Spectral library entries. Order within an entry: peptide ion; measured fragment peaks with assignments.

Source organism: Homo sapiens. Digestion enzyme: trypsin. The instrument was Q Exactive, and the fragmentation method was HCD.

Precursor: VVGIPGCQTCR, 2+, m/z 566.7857
84.045; 9 "Imm-Q-NH3"
84.082; 10
86.097; 38 "Imm-L/I"
87.044; 5
87.056; 6
89.060; 4
97.424; 12
110.071; 5
120.081; 4
129.102; 28
136.075; 34
141.102; 5
143.117; 22
157.097; 17
169.133; 76
171.112; 13
171.149; 39 "a2"
175.119; 29 "y1"
183.149; 13
187.108; 10
197.128; 100
199.144; 34 "b2"
207.113; 10
209.092; 6
211.144; 23
212.103; 6
214.118; 6
244.129; 22
249.124; 4
256.165; 49 "b3"
258.091; 4 "int. PGC"
269.114; 5
271.139; 21
272.171; 26
277.119; 4
294.143; 12
296.196; 19
311.171; 16
325.186; 12 "int. GIPG"
325.222; 6
353.217; 25
355.164; 5
363.094; 12
368.189; 5
368.229; 17
370.127; 14
370.207; 6
382.665; 4 "y7++"
385.256; 6
397.626; 4
422.241; 5
424.294; 4
450.231; 18
456.136; 4
456.633; 5
467.261; 13
496.285; 12
521.314; 4
544.967; 5
549.304; 6
583.355; 12
667.265; 4 "y6"
764.317; 44 "y7"
934.416; 12 "y9"
ID confidence: 99%